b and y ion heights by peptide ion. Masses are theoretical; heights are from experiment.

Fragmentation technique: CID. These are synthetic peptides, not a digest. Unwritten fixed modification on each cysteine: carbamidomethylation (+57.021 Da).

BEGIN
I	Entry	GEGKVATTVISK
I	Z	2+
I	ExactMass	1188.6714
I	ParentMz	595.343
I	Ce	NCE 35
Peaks
187.071 2 [b2]
234.145 11 [y2]
244.093 2 [b3]
347.229 6 [y3]
372.188 8 [b4]
372.698 2 [b8²⁺]
422.232 2 [b9²⁺]
446.297 3 [y4]
471.256 26 [b5]
473.800 8 [y9²⁺]
478.774 1 [b10²⁺]
502.311 100 [y10²⁺]
522.290 2 [b11²⁺]
542.293 9 [b6]
547.345 8 [y5]
566.832 13 [y11²⁺]
643.341 4 [b7]
648.393 15 [y6]
719.430 64 [y7]
744.389 3 [b8]
818.498 65 [y8]
843.457 11 [b9]
946.593 2 [y9]
956.541 15 [b10]
1003.615 5 [y10]
1043.573 6 [b11]
END

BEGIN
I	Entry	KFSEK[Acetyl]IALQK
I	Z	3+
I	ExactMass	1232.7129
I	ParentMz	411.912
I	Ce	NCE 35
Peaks
147.113 5 [y1]
230.150 13 [y4²⁺]
275.171 5 [y2]
276.171 4 [b2]
286.692 12 [y5²⁺]
331.679 61 [b5²⁺]
363.203 2 [b3]
371.745 8 [y6²⁺]
388.255 90 [y3]
423.740 29 [b7²⁺]
459.293 100 [y4]
479.782 2 [y8²⁺]
480.282 15 [b8²⁺]
492.245 6 [b4]
544.311 10 [b9²⁺]
553.316 2 [y9²⁺]
572.377 38 [y5]
662.351 41 [b5]
775.435 11 [b6]
846.472 4 [b7]
END

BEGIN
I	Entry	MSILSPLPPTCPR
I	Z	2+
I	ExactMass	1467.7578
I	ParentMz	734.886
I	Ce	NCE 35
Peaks
272.172 4 [y2]
332.164 5 [b3]
364.181 2 [y6²⁺]
420.723 2 [y7²⁺]
432.202 3 [y3]
445.248 6 [b4]
469.250 4 [y8²⁺]
512.766 8 [y9²⁺]
532.280 17 [b5]
533.250 6 [y4]
569.308 4 [y10²⁺]
625.850 8 [y11²⁺]
629.333 7 [b6]
630.303 7 [y5]
669.366 5 [y12²⁺]
727.356 100 [y6]
742.417 5 [b7]
839.470 2 [b8]
840.440 4 [y7]
937.492 84 [y8]
1024.524 29 [y9]
1037.570 3 [b10]
1137.609 6 [y10]
1197.601 4 [b11]
1294.653 3 [b12]
END

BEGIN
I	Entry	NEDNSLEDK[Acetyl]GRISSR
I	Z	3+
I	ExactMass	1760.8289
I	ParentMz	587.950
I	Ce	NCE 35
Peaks
244.093 7 [b2]
338.198 3 [y6²⁺]
359.120 2 [b3]
423.251 5 [y7²⁺]
462.267 1 [y4]
473.163 2 [b4]
480.765 8 [y8²⁺]
544.231 2 [b9²⁺]
545.286 20 [y9²⁺]
560.195 3 [b5]
601.828 14 [y10²⁺]
645.344 12 [y11²⁺]
702.365 15 [y12²⁺]
750.850 12 [b13²⁺]
759.879 100 [y13²⁺]
824.400 5 [y14²⁺]
END

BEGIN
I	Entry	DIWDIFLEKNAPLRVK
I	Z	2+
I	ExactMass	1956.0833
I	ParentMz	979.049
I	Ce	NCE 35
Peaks
402.282 2 [y3]
415.198 11 [b3]
515.366 2 [y4]
530.225 43 [b4]
580.803 2 [b9²⁺]
584.364 3 [y10²⁺]
612.419 84 [y5]
643.309 36 [b5]
657.898 15 [y11²⁺]
683.456 51 [y6]
714.440 74 [y12²⁺]
771.954 23 [y13²⁺]
778.411 6 [b13²⁺]
790.377 23 [b6]
797.499 94 [y7]
856.462 47 [b14²⁺]
864.993 25 [y14²⁺]
903.461 24 [b7]
905.996 17 [b15²⁺]
921.535 63 [y15²⁺]
925.594 100 [y8]
1032.504 20 [b8]
1054.637 59 [y9]
1160.599 4 [b9]
1167.721 61 [y10]
1274.642 14 [b10]
1314.789 84 [y11]
1345.679 22 [b11]
1427.873 11 [y12]
1442.731 2 [b12]
1542.900 10 [y13]
1555.816 3 [b13]
1711.917 1 [b14]
1728.979 2 [y14]
END

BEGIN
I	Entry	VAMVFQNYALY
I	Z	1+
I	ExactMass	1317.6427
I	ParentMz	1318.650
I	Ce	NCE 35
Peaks
676.349 4 [b6]
771.367 3 [y6]
790.392 5 [b7]
918.436 8 [y7]
953.455 19 [b8]
1017.504 2 [y8]
1024.492 34 [b9]
1137.576 100 [b10]
1148.544 2 [y9]
END

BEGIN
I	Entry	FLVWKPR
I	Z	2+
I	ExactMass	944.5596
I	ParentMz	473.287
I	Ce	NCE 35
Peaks
175.119 2 [y1]
261.160 58 [b2]
272.172 16 [y2]
293.677 7 [y4²⁺]
343.211 88 [y5²⁺]
360.228 14 [b3]
400.267 55 [y3]
546.307 7 [b4]
586.346 100 [y4]
674.402 1 [b5]
685.414 87 [y5]
798.498 2 [y6]
END

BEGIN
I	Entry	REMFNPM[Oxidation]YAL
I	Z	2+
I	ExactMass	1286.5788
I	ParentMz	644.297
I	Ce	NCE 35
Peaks
203.139 2 [y2]
366.202 3 [y3]
417.191 2 [b3]
461.699 3 [b7²⁺]
513.238 8 [y4]
543.231 28 [b8²⁺]
564.260 11 [b4]
578.749 100 [b9²⁺]
610.291 20 [y5]
678.303 21 [b5]
724.333 4 [y6]
922.391 7 [b7]
1085.454 8 [b8]
1156.491 2 [b9]
END

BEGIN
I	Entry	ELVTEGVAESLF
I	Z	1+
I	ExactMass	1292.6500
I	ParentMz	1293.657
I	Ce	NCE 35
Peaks
566.282 2 [y5]
572.293 5 [b5]
629.314 10 [b6]
665.350 5 [y6]
722.372 10 [y7]
728.383 40 [b7]
799.420 40 [b8]
851.415 8 [y8]
928.462 98 [b9]
952.462 22 [y9]
1015.494 67 [b10]
1051.531 5 [y10]
1128.578 100 [b11]
END